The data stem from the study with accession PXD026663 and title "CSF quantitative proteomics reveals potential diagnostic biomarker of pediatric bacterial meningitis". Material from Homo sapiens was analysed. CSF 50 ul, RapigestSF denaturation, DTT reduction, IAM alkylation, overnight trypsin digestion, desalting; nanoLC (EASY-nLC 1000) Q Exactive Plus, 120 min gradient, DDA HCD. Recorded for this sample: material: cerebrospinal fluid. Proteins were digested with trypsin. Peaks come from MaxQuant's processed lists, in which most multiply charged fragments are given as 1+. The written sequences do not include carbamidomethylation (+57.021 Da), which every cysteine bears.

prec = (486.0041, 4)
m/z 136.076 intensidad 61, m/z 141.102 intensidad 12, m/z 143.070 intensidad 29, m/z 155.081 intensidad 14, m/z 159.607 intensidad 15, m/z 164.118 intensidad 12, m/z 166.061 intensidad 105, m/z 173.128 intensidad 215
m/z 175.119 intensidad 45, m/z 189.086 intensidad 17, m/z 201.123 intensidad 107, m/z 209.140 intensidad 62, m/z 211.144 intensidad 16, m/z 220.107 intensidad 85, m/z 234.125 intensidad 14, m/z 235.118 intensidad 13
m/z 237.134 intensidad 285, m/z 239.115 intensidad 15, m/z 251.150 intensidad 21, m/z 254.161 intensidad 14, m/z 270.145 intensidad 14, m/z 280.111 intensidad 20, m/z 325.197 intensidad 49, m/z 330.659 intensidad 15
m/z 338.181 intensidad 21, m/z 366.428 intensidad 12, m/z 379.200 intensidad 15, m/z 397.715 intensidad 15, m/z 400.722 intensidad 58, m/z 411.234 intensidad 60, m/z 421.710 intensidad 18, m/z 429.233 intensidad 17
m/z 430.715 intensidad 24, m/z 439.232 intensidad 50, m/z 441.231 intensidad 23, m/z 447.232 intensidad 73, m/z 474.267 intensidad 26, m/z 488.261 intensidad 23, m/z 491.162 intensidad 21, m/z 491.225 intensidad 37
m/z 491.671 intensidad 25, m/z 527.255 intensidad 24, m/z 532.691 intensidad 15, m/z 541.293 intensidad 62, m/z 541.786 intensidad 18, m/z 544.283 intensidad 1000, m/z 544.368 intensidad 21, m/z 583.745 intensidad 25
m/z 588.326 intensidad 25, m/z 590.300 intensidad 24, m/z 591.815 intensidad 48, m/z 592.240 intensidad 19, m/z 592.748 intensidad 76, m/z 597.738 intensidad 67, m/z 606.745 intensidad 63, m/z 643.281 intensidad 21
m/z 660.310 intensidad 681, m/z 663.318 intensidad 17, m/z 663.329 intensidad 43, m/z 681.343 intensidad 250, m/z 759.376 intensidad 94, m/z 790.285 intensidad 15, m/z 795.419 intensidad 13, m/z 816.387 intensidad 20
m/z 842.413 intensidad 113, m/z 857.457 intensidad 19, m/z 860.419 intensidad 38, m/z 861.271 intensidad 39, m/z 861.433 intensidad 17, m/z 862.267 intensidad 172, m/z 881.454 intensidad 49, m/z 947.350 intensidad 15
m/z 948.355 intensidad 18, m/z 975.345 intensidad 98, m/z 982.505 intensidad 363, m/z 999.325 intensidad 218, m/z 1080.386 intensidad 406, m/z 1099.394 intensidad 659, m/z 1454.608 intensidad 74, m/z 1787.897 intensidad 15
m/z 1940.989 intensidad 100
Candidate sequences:
#1 RPAYGDVTVTSLHPGGSAR (confidence 0.99)
PTMs: none
Share of listed intensity explained: 58%
Bonds covered: 13 of 18
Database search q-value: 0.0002
Protein match: Seizure protein 6 homolog (SEZ6, Q53EL9)
Location: 362-380
Peak identities:
immonium Y	136.076
int(PG)	155.081
int(VT-CO)	173.128
y1	175.119
int(TS)	189.086
int(VT)	201.123
int(HP)	235.118
b2-NH3	237.134
int(LH)	251.150
b2	254.161
b3	325.197
b6++	330.659
int(SLH)	338.181
y8++	397.715
b8-H2O++	421.710
b8++	430.715
int(TSLH)	439.232
y9++	441.231
y5	447.232
b4	488.261
y6-NH3	527.255
y11++	541.293
y6	544.283
y12++	591.815
b6-NH3	643.281
b6	660.310
y7-H2O	663.329
y7	681.343
b7	759.376
b8-H2O	842.413
b8	860.419
y9	881.454
y10	982.505
parent	1940.989